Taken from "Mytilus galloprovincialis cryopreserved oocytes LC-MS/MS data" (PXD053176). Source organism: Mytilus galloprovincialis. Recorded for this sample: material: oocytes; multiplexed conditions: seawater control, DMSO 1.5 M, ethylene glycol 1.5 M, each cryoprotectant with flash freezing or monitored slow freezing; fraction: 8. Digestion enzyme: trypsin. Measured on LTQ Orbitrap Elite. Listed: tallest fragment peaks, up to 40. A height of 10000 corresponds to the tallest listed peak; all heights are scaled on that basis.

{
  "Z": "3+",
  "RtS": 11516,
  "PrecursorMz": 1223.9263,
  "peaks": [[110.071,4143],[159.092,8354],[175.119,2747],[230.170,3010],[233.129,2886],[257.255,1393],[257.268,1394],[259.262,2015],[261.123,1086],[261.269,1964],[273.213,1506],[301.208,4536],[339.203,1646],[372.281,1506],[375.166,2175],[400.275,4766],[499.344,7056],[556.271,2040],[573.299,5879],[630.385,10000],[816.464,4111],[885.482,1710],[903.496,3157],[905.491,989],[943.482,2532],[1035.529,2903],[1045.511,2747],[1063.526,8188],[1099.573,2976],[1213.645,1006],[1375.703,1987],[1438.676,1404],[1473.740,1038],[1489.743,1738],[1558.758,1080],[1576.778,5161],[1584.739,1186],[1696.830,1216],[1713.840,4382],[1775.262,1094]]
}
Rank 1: [+229.1629]-AVVMWSC[+57.0215]PYNFWWHSNYLGVGLAEPATER, probability 99%
Modifications: a TMT 6/10/11-plex tag on the N-terminus and carbamidomethylation on C7 | Elemental formula: C168[13C]4H242N41[15N]O44S2 | Calculated monoisotopic mass: 3668.7536 Da | Mass error: +0.9 ppm | Matched intensity: 80% | Bonds covered: 13 of 28
Interpreted peaks:
m/z 630.385: b4+
m/z 159.092: imm(W)
m/z 1063.526: b7+
m/z 499.344: b3+
m/z 573.299: y5+
m/z 400.275: b2+
m/z 301.208: b1+
m/z 1713.840: y16+
m/z 110.071: imm(H)
m/z 816.464: b5+
m/z 903.496: b6+
m/z 230.170: cleaved tag
m/z 1099.573: y11+
m/z 1035.529: a7+
m/z 233.129: internal-PY-CO
m/z 175.119: y1+
m/z 1045.511: b7-H2O+
m/z 943.482: y9+
m/z 375.166: internal-PYN
m/z 556.271: y5-NH3+
m/z 885.482: b6-H2O+
m/z 273.213: a1+
m/z 372.281: a2+
m/z 1696.830: y16-NH3+
m/z 1584.739: b11+
m/z 261.123: internal-PY